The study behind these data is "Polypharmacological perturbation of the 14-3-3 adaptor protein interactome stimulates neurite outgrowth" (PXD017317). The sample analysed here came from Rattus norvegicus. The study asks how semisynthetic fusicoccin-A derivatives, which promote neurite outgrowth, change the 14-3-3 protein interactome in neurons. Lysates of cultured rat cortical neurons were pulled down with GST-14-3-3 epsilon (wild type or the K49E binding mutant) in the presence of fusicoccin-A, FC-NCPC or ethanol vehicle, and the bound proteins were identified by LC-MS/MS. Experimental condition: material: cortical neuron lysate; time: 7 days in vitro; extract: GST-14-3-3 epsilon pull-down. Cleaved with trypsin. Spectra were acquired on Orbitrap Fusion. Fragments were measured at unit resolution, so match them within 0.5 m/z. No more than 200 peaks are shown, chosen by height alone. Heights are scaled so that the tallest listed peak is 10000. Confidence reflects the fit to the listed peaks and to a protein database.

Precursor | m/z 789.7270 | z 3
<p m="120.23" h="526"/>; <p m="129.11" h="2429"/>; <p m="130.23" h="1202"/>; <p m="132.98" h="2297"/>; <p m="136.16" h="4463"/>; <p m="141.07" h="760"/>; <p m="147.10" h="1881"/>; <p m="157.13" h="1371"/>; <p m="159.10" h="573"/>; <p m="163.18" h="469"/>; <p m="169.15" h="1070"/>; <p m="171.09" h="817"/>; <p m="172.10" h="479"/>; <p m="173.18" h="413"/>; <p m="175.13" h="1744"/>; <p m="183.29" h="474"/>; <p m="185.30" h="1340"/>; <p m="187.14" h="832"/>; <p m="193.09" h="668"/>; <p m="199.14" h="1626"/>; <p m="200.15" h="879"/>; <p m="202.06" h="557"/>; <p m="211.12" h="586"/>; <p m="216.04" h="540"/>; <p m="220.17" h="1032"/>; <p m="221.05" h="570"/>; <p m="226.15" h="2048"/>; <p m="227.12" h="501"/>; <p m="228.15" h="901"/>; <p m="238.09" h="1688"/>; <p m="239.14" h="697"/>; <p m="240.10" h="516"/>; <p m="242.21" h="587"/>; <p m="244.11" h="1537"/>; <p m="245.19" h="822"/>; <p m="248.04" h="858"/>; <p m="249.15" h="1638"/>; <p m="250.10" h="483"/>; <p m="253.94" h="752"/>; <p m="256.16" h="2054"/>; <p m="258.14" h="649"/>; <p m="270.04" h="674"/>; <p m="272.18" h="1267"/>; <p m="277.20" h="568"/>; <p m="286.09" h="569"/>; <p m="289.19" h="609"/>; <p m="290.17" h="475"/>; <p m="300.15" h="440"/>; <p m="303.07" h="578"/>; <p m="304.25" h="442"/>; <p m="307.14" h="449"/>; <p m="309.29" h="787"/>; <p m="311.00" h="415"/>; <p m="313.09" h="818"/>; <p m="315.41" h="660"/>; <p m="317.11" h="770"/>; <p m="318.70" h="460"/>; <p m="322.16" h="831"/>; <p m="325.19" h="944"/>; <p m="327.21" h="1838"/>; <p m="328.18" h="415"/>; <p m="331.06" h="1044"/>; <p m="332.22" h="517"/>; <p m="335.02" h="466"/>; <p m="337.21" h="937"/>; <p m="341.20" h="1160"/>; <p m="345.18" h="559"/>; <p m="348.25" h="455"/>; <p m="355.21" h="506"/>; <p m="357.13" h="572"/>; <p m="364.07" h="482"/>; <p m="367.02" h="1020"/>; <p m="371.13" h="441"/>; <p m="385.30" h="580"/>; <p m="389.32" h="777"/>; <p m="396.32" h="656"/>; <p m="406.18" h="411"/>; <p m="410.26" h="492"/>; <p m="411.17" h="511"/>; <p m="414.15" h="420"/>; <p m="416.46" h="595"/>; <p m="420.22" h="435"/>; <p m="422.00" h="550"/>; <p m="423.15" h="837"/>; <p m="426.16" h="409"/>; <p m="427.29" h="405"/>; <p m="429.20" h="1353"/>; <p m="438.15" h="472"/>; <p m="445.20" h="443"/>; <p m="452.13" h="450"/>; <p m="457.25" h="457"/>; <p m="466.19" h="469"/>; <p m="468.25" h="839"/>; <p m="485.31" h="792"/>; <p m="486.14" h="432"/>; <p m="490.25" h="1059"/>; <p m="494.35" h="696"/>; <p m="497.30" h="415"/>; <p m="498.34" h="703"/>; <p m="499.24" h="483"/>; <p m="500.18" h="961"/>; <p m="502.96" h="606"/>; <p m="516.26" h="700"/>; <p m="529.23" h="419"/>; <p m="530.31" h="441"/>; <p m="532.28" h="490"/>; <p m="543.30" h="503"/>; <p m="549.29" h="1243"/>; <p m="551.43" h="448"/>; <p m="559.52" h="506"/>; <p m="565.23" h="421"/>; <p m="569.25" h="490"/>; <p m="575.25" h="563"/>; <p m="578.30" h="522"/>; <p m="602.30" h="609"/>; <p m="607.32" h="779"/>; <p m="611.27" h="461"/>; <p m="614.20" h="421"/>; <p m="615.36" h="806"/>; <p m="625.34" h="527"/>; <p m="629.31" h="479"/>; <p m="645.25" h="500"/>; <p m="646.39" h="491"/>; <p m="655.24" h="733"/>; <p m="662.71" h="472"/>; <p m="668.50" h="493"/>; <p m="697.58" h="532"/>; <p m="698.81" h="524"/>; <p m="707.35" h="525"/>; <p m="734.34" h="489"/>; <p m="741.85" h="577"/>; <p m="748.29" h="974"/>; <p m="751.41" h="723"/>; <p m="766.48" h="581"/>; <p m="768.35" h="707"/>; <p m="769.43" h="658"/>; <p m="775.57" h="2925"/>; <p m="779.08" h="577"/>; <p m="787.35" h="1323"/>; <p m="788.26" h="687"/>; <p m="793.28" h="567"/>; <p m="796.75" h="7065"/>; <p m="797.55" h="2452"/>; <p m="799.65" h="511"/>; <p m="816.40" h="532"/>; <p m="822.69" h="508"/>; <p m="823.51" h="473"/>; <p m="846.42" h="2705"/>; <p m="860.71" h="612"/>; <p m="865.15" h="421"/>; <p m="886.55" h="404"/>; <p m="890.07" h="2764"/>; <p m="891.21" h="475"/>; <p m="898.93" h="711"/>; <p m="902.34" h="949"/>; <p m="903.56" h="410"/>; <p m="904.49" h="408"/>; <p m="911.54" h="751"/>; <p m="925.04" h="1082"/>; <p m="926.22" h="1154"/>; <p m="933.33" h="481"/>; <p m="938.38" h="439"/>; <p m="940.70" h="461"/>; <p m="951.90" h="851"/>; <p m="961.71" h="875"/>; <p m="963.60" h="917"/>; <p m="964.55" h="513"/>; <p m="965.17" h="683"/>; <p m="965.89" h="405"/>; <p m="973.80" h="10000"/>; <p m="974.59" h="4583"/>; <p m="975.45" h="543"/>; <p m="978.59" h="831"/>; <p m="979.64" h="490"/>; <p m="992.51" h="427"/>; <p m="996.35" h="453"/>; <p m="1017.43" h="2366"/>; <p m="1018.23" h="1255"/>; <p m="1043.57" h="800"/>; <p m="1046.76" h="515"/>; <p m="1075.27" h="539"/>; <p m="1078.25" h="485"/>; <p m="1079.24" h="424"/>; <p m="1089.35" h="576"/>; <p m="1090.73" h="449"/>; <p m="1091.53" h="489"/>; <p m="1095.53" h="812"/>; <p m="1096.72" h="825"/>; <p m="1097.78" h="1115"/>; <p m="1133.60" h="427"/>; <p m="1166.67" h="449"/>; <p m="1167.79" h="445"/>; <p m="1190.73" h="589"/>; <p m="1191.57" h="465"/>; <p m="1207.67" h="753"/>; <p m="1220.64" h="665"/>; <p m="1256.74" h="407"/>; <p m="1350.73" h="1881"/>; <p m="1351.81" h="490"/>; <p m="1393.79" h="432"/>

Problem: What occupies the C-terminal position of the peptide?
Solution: Arginine, written R.

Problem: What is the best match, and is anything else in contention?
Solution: SSC[+57.0215]SPASVPTWTQPLPWGRPR
Reliability: secure
Alternative assignments: nothing close

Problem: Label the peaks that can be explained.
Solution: 272.18 (y2), 485.31 (y4), 978.59 (y8), 1207.67 (y10), 1393.79 (y11), 796.75 (y13²⁺), 846.42 (y14²⁺), 925.04 (y16²⁺), 973.80 (y17²⁺), 1017.43 (y18²⁺), 468.25 (y4-NH3), 147.10 (a2), 157.13 (b2-H2O or y1-H2O), 175.13 (y1 or b2), 748.29 (y12²⁺ or a8), 961.71 (b18-H2O²⁺ or y8-NH3), 159.10 (imm W), 979.64 (y8 M+1)

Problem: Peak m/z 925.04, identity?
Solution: mz=925.04; ion=y16²⁺; description=the last 16 residues (ASVPTWTQPLPWGRPR), charge 2+

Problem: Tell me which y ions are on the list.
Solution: y2, y4, y8, y10, y11, y13, y14, y16, y17 and y18.